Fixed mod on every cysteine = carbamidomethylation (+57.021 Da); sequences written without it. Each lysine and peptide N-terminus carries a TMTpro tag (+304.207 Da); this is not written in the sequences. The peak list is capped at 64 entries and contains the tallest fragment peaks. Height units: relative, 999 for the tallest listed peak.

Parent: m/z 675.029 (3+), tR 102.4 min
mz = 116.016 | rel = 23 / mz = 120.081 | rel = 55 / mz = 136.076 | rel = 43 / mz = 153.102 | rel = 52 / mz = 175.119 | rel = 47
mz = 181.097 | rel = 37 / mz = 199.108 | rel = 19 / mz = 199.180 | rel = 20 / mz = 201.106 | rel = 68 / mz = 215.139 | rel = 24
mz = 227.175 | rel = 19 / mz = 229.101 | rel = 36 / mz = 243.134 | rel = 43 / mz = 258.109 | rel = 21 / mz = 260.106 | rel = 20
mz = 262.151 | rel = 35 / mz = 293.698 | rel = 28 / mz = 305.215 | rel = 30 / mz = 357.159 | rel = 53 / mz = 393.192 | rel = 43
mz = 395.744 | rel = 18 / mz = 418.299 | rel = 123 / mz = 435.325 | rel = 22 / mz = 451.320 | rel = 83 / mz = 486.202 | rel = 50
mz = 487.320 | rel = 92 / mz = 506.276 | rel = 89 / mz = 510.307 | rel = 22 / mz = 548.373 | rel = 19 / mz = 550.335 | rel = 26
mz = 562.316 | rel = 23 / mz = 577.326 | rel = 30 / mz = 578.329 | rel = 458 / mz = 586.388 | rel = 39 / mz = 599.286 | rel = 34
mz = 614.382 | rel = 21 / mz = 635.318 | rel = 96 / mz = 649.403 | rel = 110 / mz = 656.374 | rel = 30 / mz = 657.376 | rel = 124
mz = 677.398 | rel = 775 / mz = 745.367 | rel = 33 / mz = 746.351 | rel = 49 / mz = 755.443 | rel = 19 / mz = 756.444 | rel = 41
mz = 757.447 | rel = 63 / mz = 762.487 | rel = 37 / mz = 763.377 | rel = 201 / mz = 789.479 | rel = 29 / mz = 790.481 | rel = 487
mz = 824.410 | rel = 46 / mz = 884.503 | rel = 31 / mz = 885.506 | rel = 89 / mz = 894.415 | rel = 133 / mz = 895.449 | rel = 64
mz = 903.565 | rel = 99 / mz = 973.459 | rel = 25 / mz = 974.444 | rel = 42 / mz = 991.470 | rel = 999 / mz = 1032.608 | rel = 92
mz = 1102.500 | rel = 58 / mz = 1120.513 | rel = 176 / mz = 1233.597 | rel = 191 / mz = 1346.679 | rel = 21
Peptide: LCVILEPMQELMSR
P(correct): 0.99
Molecular formula: C81[13C]7H152N20[15N]2O25S3 | Calculated mass: 2022.0637 Da | Intensity explained: 81% | Order taken from the database: none
Assigned peaks: 175.12 = y1 +R, 262.15 = y2 +S, 393.19 = y3 +M, 506.28 = y4 +L, 635.32 = y5 +E, 763.38 = y6 +Q, 894.42 = y7 +M, 991.47 = y8 +P, 1120.51 = y9 +E, 1233.60 = y10 +L, 1346.68 = y11 +I, 418.30 = b1 +L, 578.33 = b2 +C, 677.40 = b3 +V, 790.48 = b4 +I, 903.57 = b5 +L, 1032.61 = b6 +E, 745.37 = y6-H2O, 746.35 = y6-NH3, 973.46 = y8-H2O, 974.44 = y8-NH3, 1102.50 = y9-H2O, 550.34 = a2, 649.40 = a3, 762.49 = a4, 199.18 = internal IL-CO, 201.11 = internal PM-CO, 215.14 = internal LE-CO, 227.18 = internal IL, 229.10 = internal PM, 243.13 = internal LE, 258.11 = internal QE, 260.11 = internal CV, 357.16 = internal PMQ, 486.20 = internal EPMQ, 599.29 = internal PMQEL, 305.22 = whole tag

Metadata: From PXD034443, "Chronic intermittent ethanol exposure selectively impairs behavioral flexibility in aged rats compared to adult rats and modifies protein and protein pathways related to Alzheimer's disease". This one is from Rattus norvegicus. Recorded for this sample: material: hippocampus; time: young adult (8 weeks old at start); tmt mix: ethanol gavage and water gavage rats; fraction: 16. The digesting enzyme was trypsin. Spectrometer: Q Exactive HF.